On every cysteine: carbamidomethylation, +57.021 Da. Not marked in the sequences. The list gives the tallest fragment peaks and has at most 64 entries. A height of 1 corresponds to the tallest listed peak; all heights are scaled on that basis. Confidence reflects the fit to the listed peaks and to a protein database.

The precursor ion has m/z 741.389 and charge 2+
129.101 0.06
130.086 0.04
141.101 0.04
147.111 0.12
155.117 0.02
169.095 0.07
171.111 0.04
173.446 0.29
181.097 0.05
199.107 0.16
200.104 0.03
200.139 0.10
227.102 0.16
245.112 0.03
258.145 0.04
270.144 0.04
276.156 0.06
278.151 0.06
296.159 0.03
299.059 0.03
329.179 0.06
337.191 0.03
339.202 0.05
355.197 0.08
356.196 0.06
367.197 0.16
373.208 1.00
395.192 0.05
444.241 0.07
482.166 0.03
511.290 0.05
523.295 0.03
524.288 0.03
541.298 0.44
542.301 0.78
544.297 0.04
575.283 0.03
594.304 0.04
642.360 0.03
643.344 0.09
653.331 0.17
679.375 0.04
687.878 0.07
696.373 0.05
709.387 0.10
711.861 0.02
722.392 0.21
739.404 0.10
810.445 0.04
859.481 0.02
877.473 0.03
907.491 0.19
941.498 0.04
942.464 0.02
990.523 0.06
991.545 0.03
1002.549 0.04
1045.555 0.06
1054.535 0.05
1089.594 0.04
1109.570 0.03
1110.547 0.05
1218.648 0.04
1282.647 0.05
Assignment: AKEVM[Oxidation]PAPTPAPEK
Confidence: 99%
Chemical formula: C65H108N16O21S
Backbone bonds with an ion: 11 of 13
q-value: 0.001
Protein: Major outer membrane protein (HMPREF0397_1003, D5RCR8)
Position in protein: 20-33
Termini: one end was not made by the enzyme
Order not fixed by the main ion series: A1-K2, P8-T9
Peaks accounted for: 129.101 = y1-H2O+; 130.086 = y1-NH3+; 147.111 = y1+; 171.111 = int. PT-CO; 181.097 = int. PT-H2O; 199.107 = int. PT; 200.139 = b2+; 227.102 = int. PE; 258.145 = y2-H2O+; 270.144 = int. APT; 276.156 = y2+; 278.151 = int. PTP-H2O; 296.159 = int. PTP; 329.179 = b3+; 355.197 = y3-H2O+; 367.197 = int. PAPT; 373.208 = y3+; 395.192 = int. PAPE; 444.241 = y4+; 511.290 = b5-CH4SO+; 523.295 = y5-H2O+; 541.298 = y5+; 575.283 = b5+; 679.375 = b7-CH4SO+; 709.387 = parent-CH4SO++; 739.404 = y7+; 810.445 = y8+; 877.473 = b9-CH4SO+; 907.491 = y9+; 990.523 = y10-CH4SO+; 1054.535 = y10+; 1089.594 = y11-CH4SO+; 1109.570 = b11+; 1282.647 = y12+

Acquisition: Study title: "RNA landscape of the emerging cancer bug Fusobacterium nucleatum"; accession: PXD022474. Organism: Fusobacterium nucleatum subsp. nucleatum ATCC 23726. The sample: strain: ATCC 23726. Proteolysis: trypsin. For these measurements the instrument was Orbitrap Fusion and fragmentation was done by HCD.